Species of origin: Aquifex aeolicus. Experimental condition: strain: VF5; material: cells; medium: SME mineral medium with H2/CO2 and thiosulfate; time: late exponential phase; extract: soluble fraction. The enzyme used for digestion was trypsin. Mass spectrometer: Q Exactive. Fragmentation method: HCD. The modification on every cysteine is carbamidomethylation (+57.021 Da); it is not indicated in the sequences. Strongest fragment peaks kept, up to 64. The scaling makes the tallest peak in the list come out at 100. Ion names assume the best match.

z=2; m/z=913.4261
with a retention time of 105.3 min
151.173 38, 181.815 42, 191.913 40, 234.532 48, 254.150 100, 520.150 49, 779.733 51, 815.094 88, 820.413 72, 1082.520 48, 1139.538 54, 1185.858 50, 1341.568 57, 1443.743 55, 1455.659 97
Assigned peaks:
- y_8, 820.413
- y_10, 1082.520
- y_11, 1139.538
- y_13, 1341.568
- b_3-H2O, 254.150
First choice: GTLVNSDGFDGLDSETAK
Certainty: 60%
Measured neutral mass: 1824.838 Da